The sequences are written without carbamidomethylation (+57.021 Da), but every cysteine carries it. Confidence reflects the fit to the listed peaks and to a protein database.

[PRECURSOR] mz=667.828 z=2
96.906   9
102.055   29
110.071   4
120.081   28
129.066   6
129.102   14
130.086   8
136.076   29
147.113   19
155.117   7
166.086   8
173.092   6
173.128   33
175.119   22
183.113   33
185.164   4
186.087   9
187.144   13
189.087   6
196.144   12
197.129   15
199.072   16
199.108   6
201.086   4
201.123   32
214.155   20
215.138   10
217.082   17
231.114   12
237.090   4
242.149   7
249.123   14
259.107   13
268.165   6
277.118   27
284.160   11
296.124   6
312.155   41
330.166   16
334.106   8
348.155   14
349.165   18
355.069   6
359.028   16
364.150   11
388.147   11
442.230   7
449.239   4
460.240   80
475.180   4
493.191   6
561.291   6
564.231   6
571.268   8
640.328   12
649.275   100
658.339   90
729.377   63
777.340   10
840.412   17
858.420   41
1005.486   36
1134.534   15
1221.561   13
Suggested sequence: LSEFEAPTPSEK (very strong, 99%)
Bonds covered: 9 of 11 | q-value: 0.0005 | Order taken from the database: P9-E11
Explained peaks:
| m/z | ion |
|---|---|
| 102.055 | imm(E) |
| 120.081 | imm(F) |
| 129.102 | y1-H2O |
| 130.086 | y1-NH3 |
| 147.113 | y1 |
| 173.092 | int(EA-CO) |
| 173.128 | a2 |
| 183.113 | b2-H2O |
| 189.087 | int(SE-CO) |
| 199.072 | int(SE-H2O) |
| 199.108 | int(PT) |
| 201.086 | int(EA) |
| 201.123 | b2 |
| 217.082 | int(SE) |
| 249.123 | int(EF-CO) |
| 259.107 | int(EF-H2O) |
| 277.118 | int(EF) |
| 312.155 | b3-H2O |
| 330.166 | b3 |
| 348.155 | int(FEA) |
| 364.150 | int(SEF) |
| 442.230 | y4-H2O |
| 460.240 | y4 |
| 493.191 | int(SEFE) |
| 561.291 | y5 |
| 640.328 | y6-H2O |
| 658.339 | y6 |
| 729.377 | y7 |
| 840.412 | y8-H2O |
| 858.420 | y8 |
| 1005.486 | y9 |
| 1134.534 | y10 |
| 1221.561 | y11 |

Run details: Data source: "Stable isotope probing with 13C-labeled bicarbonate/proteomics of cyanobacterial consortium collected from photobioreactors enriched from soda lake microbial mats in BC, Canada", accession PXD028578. Biological source: Phormidium sp. OSCR. Digestion: trypsin. Acquisition: HCD on Q Exactive.